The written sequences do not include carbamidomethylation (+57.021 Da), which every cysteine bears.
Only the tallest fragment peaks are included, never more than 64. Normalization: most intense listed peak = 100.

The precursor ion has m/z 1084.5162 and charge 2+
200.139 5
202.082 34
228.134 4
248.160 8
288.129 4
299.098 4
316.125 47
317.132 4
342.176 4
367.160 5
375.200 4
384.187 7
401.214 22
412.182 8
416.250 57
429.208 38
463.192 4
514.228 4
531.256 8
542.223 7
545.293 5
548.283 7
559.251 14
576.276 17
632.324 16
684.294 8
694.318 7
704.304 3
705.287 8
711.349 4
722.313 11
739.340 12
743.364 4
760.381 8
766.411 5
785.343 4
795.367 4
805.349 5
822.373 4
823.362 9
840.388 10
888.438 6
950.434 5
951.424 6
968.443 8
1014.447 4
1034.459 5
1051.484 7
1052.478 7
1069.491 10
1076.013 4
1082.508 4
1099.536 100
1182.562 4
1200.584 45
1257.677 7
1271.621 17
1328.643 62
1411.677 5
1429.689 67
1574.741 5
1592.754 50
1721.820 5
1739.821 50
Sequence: SNNIFYTGATPNQQSEPATK, 99%
Formula: C93H142N26O34
Theoretical neutral mass: 2167.0182 Da
Explained intensity: 90%
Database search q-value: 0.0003
Neutral mass: 2167.018 Da
Peptide ends: one end was not made by the enzyme
Residues whose order the peaks leave open: S1-N2, P11-N12, P17-A18, T19-K20
Identified fragments:
200.139 5 NI-CO internal
202.082 34 b2
228.134 4 NI internal
248.160 8 y2
288.129 4 a3
299.098 4 b3-NH3
316.125 47 b3
317.132 4 none
342.176 4 NNI internal
367.160 5 none
375.200 4 NIF internal
384.187 7 ATPN internal
401.214 22 a4
412.182 8 b4-NH3
416.250 57 y4
429.208 38 b4
463.192 4 none
514.228 4 none
531.256 8 none
542.223 7 none
545.293 5 y5
548.283 7 a5
559.251 14 b5-NH3
576.276 17 b5
632.324 16 y6
684.294 8 PNQQSE internal
694.318 7 none
704.304 3 none
705.287 8 none
711.349 4 a6
722.313 11 b6-NH3
739.340 12 b6
743.364 4 none
760.381 8 y7
766.411 5 none
785.343 4 none
795.367 4 none
805.349 5 none
822.373 4 b7-H2O
823.362 9 b7-NH3
840.388 10 b7
888.438 6 y8
950.434 5 b9-H2O
951.424 6 b9-NH3
968.443 8 b9
1014.447 4 none
1034.459 5 none
1051.484 7 b10-H2O
1052.478 7 b10-H2O isotope
1069.491 10 b10
1076.013 4 none
1082.508 4 y10-NH3
1099.536 100 y10
1182.562 4 y11-H2O
1200.584 45 y11
1257.677 7 none
1271.621 17 y12
1328.643 62 y13
1411.677 5 y14-H2O
1429.689 67 y14
1574.741 5 y15-H2O
1592.754 50 y15
1721.820 5 y16-H2O
1739.821 50 y16

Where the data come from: Sample conditions: organism: Synechococcus; treatment: cyanophage infection. Digestion of the proteins employed trypsin. Mass spectrometer Q Exactive, fragmentation HCD.